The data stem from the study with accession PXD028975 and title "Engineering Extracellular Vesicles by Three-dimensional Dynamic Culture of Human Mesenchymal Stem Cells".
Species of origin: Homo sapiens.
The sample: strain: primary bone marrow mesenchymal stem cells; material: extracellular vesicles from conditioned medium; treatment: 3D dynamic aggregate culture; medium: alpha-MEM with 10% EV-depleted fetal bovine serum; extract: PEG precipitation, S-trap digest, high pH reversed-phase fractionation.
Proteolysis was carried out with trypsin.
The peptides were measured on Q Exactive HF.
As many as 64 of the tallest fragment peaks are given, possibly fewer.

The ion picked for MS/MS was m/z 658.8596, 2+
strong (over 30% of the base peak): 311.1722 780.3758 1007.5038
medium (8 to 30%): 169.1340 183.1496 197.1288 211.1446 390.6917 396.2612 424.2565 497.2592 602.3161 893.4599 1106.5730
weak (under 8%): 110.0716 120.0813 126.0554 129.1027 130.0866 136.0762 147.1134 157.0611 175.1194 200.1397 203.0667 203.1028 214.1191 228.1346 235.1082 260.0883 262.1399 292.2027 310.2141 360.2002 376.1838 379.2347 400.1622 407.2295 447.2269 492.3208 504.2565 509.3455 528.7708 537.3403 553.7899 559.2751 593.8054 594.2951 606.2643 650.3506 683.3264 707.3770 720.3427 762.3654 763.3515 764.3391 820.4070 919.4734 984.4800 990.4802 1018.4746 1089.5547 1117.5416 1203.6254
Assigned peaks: 175.1194 [y1+ +R]; 360.2002 [y3+ +GQ]; 497.2592 [y4+ +H]; 683.3264 [y6+ +GE]; 780.3758 [y7+ +P]; 390.6917 [y7++]; 893.4599 [y8+ +L]; 1007.5038 [y9+ +N]; 504.2565 [y9++]; 1106.5730 [y10+ +V]; 553.7899 [y10++]; 1203.6254 [y11+ +P]; 602.3161 [y11++]; 211.1446 [b2+ +IP]; 310.2141 [b3+ +V]; 424.2565 [b4+ +N]; 537.3403 [b5+ +L]; 762.3654 [y7-H2O+]; 763.3515 [y7-NH3+]; 990.4802 [y9-NH3+]; 1089.5547 [y10-NH3+]; 593.8054 [y11-NH3++]; 292.2027 [b3-H2O+]; 407.2295 [b4-NH3+]; 183.1496 [a2+]; 396.2612 [a4+]; 509.3455 [a5+]; 650.3506 [parent-NH3++]; 169.1340 [internal PV-CO]; 197.1288 [internal PV]; 200.1397 [internal NL-CO]; 214.1191 [internal VN]; 228.1346 [internal NL]; 311.1722 [internal PVN]; 606.2643 [internal PGEHGQ]; 110.0716 [immonium H]
Assignment: IPVNLPGEHGQR
P(correct): 99%
Calculated monoisotopic mass: 1315.6997 Da
Precursor error: +3.8 ppm
From protein: Fibronectin (FN1, P02751)
Location: 942-953
Taxon: Homo sapiens